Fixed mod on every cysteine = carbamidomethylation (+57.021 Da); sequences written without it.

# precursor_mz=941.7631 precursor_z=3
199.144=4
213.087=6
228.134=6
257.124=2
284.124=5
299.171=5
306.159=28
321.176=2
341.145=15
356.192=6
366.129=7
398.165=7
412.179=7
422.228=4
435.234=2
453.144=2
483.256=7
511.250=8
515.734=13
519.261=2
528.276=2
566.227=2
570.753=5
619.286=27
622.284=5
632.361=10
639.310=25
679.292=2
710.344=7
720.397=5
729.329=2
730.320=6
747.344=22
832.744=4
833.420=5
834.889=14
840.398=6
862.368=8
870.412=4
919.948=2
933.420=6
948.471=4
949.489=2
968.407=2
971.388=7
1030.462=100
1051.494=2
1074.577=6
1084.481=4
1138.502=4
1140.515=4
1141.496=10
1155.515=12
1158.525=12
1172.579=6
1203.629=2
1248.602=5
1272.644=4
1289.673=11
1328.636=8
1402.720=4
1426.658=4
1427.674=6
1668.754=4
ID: VQQYCYELAPDQGLQPADQPTDMR
How sure: near certain
Could also be: nothing close
Monoisotopic mass: 2822.2640 Da
Precursor mass error: +1.2 ppm
Matched intensity: 75%
Cleavages seen: 15 of 23
Organism: Homo sapiens
Residues the ladder does not order: V1-Q2, Y6-E7, P10-Q12, G13-L14, P20-D22, M23-R24
Interpreted peaks:
199.144=4 (?)
213.087=6 (int(PD))
228.134=6 (b2)
257.124=2 (int(QQ))
284.124=5 (int(APD))
299.171=5 (int(QGL))
306.159=28 (y2)
321.176=2 (?)
341.145=15 (int(PDQ))
356.192=6 (b3)
366.129=7 (?)
398.165=7 (int(PDQG))
412.179=7 (int(APDQ))
422.228=4 (?)
435.234=2 (?)
453.144=2 (int(CYE))
483.256=7 (?)
511.250=8 (int(PDQGL))
515.734=13 (y9++)
519.261=2 (b4)
528.276=2 (?)
566.227=2 (int(CYEL))
570.753=5 (y10-H2O++)
619.286=27 (y5)
622.284=5 (?)
632.361=10 (?)
639.310=25 (int(PDQGLQ))
679.292=2 (b5)
710.344=7 (?)
720.397=5 (?)
729.329=2 (y6-H2O)
730.320=6 (y6-NH3)
747.344=22 (y6)
832.744=4 (?)
833.420=5 (?)
834.889=14 (y15++)
840.398=6 (?)
862.368=8 (y7)
870.412=4 (y16++)
919.948=2 (?)
933.420=6 (y8)
948.471=4 (?)
949.489=2 (?)
968.407=2 (?)
971.388=7 (b7)
1030.462=100 (y9)
1051.494=2 (?)
1074.577=6 (?)
1084.481=4 (b8)
1138.502=4 (b9-NH3)
1140.515=4 (y10-H2O)
1141.496=10 (y10-NH3)
1155.515=12 (b9)
1158.525=12 (y10)
1172.579=6 (?)
1203.629=2 (?)
1248.602=5 (?)
1272.644=4 (?)
1289.673=11 (?)
1328.636=8 (y12)
1402.720=4 (?)
1426.658=4 (?)
1427.674=6 (?)
1668.754=4 (y15)

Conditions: Species: Homo sapiens. Allele-specific transcription factor binding at colorectal cancer risk SNPs was mapped by DNA pulldown of nuclear extracts from colorectal cancer cell lines with reference or alternate allele oligonucleotides, followed by quantitative proteomics. The design compares the two alleles of each SNP, with rs1800734 studied in most depth across three cell lines. Sample details: strain: LoVo. The proteins underwent trypsin digestion. Ions fragmented via HCD.